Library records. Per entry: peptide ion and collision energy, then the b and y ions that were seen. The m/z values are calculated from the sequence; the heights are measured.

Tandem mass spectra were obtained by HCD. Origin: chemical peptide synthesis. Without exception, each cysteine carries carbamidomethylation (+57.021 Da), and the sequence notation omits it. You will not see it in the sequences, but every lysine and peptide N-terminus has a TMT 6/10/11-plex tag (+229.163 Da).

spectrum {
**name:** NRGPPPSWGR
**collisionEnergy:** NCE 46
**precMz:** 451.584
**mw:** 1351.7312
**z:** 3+
#;m/z;INTENSITY;annotation
1;175.119;100;y1
2;232.140;16;y2
3;250.661;42;b2++
4;279.172;24;b3++
5;327.698;52;b4++
6;344.213;52;b1
7;350.182;10;y6++
8;376.224;40;b5++
9;418.220;15;y3
10;424.751;15;b6++
11;500.314;8;b2
12;505.252;32;y4
13;602.305;85;y5
14;699.357;45;y6
15;796.410;10;y7
16;853.432;16;y8
}

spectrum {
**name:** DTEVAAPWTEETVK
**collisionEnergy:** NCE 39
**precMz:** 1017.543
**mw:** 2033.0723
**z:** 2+
#;m/z;INTENSITY;annotation
1;345.197;30;b1
2;376.276;62;y1
3;446.245;16;b2
4;475.344;20;y2
5;575.287;89;b3
6;576.392;27;y3
7;674.356;68;b4
8;705.434;18;y4
9;745.393;100;b5
10;816.430;83;b6
11;834.477;13;y5
12;913.483;3;b7
13;935.525;15;y6
14;1099.562;5;b8
15;1121.604;6;y7
16;1218.657;42;y8
17;1289.694;11;y9
18;1329.652;2;b10
19;1360.731;8;y10
20;1459.799;3;y11
}

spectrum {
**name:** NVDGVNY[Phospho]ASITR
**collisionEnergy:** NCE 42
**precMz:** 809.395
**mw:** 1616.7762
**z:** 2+
#;m/z;INTENSITY;annotation
1;175.119;93;y1
2;276.167;26;y2
3;344.213;100;b1
4;389.251;10;y3
5;443.282;36;b2
6;476.283;11;y4
7;547.320;11;y5
8;558.308;67;b3
9;615.330;38;b4
10;714.398;28;b5
11;828.441;42;b6
12;904.392;8;y7
13;1060.482;43;y9
14;1071.471;8;b7
15;1142.508;5;b8
16;1175.509;6;y10
17;1274.578;6;y11
}

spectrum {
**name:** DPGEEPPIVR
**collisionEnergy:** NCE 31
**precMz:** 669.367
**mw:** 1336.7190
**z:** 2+
#;m/z;INTENSITY;annotation
1;175.119;17;y1
2;274.187;1;y2
3;345.197;46;b1
4;497.272;2;y9++
5;499.271;2;b3
6;581.377;53;y5
7;628.314;14;b4
8;710.420;7;y6
9;757.357;46;b5
10;839.462;2;y7
11;854.409;2;b6
12;896.484;3;y8
13;993.536;100;y9
14;1064.546;9;b8
15;1163.615;7;b9
}

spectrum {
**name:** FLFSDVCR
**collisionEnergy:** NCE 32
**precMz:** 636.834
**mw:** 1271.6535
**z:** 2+
#;m/z;INTENSITY;annotation
1;175.119;30;y1
2;335.150;4;y2
3;377.239;39;b1
4;434.218;100;y3
5;490.323;22;b2
6;724.423;6;b4
7;783.345;16;y6
8;839.450;100;b5
9;896.429;24;y7
10;938.518;21;b6
11;1098.549;11;b7
}

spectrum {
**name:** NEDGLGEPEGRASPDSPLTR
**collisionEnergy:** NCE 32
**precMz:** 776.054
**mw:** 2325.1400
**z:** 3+
#;m/z;INTENSITY;annotation
1;175.119;30;y1
2;573.336;100;y5
3;578.807;40;y11++
4;588.283;40;b3
5;691.855;70;y13++
6;692.339;60;b11++
7;758.388;10;b5
8;771.373;10;b13++
9;785.415;20;y7
10;815.410;10;b6
11;869.940;50;y17++
12;877.413;100;b15++
13;920.929;20;b16++
14;943.484;10;y9
15;944.452;50;b7
16;1170.548;10;b9
}